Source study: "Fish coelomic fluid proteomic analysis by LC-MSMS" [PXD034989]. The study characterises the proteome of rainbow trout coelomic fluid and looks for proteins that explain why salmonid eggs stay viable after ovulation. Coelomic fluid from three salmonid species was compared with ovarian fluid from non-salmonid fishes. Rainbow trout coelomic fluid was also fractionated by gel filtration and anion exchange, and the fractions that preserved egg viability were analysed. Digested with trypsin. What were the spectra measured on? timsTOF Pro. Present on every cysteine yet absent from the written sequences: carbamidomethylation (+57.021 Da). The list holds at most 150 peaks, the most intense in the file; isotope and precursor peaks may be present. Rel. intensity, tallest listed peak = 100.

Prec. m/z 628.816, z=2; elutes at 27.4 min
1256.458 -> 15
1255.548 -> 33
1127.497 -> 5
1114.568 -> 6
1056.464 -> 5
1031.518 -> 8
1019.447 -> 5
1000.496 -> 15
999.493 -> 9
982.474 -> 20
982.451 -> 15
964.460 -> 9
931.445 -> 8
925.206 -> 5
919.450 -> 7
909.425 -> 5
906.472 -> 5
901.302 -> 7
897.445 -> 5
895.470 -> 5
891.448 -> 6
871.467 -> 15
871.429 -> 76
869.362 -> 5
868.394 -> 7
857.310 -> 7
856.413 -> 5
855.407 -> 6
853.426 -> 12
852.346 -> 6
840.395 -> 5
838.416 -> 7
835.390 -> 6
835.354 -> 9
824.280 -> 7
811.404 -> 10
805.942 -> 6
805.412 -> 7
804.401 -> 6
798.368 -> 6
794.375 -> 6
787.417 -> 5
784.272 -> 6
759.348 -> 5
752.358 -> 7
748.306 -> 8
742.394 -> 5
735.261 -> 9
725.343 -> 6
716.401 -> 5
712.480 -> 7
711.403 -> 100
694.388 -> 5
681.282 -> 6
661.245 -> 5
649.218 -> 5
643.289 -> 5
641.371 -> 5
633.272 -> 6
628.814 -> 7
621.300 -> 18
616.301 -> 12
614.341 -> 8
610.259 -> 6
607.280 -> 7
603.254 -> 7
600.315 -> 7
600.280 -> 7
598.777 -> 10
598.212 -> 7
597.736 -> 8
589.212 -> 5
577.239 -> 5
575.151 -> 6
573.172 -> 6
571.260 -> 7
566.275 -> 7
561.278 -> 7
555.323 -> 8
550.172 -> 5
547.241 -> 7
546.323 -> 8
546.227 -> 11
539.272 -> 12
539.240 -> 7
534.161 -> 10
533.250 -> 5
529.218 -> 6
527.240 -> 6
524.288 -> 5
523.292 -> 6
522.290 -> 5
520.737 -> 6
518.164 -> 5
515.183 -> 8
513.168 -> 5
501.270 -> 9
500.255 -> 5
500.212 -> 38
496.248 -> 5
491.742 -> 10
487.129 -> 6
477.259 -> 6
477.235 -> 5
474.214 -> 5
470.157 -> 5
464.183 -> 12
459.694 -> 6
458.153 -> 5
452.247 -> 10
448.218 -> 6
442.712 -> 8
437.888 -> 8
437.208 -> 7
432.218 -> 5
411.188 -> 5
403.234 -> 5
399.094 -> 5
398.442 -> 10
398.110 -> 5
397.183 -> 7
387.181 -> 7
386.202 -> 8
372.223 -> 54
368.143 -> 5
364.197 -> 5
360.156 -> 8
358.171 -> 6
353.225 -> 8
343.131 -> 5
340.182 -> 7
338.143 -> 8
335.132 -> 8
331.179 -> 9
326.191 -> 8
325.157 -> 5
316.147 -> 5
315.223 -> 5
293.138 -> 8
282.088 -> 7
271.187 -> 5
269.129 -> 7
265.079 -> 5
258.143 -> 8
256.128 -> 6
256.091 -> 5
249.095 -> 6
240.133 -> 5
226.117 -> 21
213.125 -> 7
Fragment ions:
- b3-H2O, 240.133
- b3, 258.143
- y3, 372.223
- b4, 386.202
- y8-NH3++, 491.742
- internal CPIE, 500.212
- y8++, 500.255
- y4, 501.270
- b5, 546.227
- y5, 614.341
- parent++, 628.814
- b6, 643.289
- y6-NH3, 694.388
- y6, 711.403
- y7-H2O, 853.426
- b8-NH3, 868.394
- y7, 871.429
- b9-H2O, 964.460
- b9, 982.474
- y8, 999.493
Likeliest peptide: SGIQCPIEPQK
Confidence in the match: secure
Theoretical neutral mass: 1255.6231 Da
Intensity explained: 31%
Bond coverage: 7 of 10
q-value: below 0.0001
Precursor neutral mass: 1255.617 Da